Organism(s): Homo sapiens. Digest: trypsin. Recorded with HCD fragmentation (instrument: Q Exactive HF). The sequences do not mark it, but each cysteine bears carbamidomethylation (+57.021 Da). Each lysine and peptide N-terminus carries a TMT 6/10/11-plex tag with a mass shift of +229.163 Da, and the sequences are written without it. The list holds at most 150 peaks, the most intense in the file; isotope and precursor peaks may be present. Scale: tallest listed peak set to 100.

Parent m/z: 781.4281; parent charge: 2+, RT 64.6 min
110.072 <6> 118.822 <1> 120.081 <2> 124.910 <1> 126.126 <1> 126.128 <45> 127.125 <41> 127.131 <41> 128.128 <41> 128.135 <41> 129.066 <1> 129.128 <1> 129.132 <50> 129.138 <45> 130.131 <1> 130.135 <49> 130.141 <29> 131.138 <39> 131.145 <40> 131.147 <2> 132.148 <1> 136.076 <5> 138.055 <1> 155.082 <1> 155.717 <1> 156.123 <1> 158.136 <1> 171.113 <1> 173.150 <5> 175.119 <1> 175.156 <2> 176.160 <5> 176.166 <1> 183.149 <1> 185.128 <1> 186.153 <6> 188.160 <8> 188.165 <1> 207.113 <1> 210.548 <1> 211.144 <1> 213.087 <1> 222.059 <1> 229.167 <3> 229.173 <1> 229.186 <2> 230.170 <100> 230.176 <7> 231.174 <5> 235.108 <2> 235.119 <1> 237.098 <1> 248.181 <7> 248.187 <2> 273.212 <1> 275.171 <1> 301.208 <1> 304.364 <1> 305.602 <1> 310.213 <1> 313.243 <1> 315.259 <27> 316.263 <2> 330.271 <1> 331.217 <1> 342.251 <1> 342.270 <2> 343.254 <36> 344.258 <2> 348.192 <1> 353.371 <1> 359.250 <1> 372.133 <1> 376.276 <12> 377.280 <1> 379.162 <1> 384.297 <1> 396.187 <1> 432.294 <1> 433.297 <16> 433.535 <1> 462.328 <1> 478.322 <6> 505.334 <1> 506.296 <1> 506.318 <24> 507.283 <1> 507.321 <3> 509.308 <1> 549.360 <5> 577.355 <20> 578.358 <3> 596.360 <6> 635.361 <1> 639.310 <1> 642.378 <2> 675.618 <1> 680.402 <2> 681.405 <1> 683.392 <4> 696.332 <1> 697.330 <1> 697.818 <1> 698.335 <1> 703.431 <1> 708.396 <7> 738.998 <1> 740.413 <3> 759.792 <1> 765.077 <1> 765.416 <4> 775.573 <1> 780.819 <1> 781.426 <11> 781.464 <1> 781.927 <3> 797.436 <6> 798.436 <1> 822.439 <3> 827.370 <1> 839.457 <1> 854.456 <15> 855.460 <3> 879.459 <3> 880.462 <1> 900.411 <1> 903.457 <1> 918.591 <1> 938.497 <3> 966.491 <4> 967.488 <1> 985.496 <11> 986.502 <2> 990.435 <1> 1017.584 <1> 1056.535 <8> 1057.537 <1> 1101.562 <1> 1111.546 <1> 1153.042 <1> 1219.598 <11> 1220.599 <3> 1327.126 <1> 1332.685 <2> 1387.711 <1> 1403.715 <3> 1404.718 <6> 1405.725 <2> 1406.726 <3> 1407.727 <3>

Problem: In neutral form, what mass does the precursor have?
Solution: First m/z − 1.00728, then × 2: 1560.842 Da.

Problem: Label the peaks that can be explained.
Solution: 376.276 y1 +K | 433.297 y2 +G | 596.360 y3 +Y | 683.392 y4 +S | 740.413 y5 +G | 797.436 y6 +G | 854.456 y7 +G | 985.496 y8 +M | 1056.535 y9 +A | 1219.598 y10 +Y | 343.254 b1 +I | 506.318 b2 +Y | 577.355 b3 +A | 708.396 b4 +M | 765.416 b5 +G | 822.439 b6 +G | 879.459 b7 +G | 966.491 b8 +S | 359.250 y1-NH3 | 1111.546 b9-H2O | 315.259 a1 | 478.322 a2 | 549.360 a3 | 680.402 a4 | 938.497 a8 | 781.426 p 2+ | 207.113 int(YA-CO) | 235.108 int(YA) | 136.076 Y immonium | 230.170 whole tag | 126.126 tag reporter | 126.128 tag reporter | 127.125 tag reporter | 127.131 tag reporter | 128.128 tag reporter | 128.135 tag reporter | 129.128 tag reporter | 129.132 tag reporter | 129.138 tag reporter | 130.131 tag reporter | 130.135 tag reporter | 130.141 tag reporter | 131.138 tag reporter | 131.145 tag reporter | 131.147 tag reporter | 132.148 tag reporter isotope | 231.174 whole tag isotope | 316.263 a1 isotope | 344.258 b1 isotope | 377.280 y1 isotope | 507.321 b2 isotope | 578.358 b3 isotope | 681.405 a4 isotope | 781.927 p 2+ isotope | 798.436 y6 isotope | 855.460 y7 isotope | 880.462 b7 isotope | 967.488 b8 isotope | 986.502 y8 isotope | 1057.537 y9 isotope | 1220.599 y10 isotope

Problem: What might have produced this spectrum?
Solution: IYAMGGGSYGK
Conf.: very strong
Other contenders: none

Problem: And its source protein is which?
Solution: Gigaxonin (GAN, Q9H2C0), residues 423 to 433.

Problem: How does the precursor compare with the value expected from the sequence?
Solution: The error is +2.6 ppm, given a calculated m/z of 781.4261.